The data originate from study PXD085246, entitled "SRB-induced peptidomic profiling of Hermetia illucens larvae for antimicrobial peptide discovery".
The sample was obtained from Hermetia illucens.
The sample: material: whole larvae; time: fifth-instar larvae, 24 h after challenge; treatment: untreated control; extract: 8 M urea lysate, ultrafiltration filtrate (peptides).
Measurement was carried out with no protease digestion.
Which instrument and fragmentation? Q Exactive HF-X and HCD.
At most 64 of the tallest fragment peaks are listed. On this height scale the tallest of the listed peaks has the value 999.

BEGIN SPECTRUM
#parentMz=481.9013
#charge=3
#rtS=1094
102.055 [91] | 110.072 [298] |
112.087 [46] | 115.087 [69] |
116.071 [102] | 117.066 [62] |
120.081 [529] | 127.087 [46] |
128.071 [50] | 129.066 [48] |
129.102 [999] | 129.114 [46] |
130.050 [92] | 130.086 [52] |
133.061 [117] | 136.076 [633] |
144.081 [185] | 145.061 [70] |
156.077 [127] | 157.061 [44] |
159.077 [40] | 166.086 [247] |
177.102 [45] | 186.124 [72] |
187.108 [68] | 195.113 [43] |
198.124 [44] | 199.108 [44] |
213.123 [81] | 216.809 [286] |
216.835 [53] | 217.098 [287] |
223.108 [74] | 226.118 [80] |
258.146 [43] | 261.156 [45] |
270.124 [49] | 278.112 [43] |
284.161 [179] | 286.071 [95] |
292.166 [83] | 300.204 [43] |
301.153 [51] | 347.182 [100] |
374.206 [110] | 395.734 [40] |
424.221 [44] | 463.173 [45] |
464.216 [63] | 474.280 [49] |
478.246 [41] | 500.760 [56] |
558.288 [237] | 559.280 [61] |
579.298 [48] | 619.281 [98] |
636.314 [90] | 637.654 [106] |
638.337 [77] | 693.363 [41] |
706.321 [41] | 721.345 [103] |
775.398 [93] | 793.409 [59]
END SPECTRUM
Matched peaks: {"y1+ +F": 166.086, "y2+ +G": 223.108, "y6+": 636.314, "b2+ +SG": 145.061, "b3+ +I": 258.146, "b6+ +KGD": 558.288, "b7+ +Y": 721.345, "y6-NH3+": 619.281, "y7-NH3+": 706.321, "a2+": 117.066, "int KGD": 301.153, "int KGDY": 464.216, "imm. F": 120.081, "imm. Y": 136.076}
Interpretation: SGIKGDYSGKNNGF
ID confidence: 99%
Calculated mass: 1442.6790 Da | Mass error: +2.1 ppm | Matched intensity: 32% | Bonds covered: 7 of 13 | Species: Hermetia illucens | Measured neutral mass: 1442.682 Da | Residues whose order the peaks leave open: S1-G2, K4-D6, G9-N12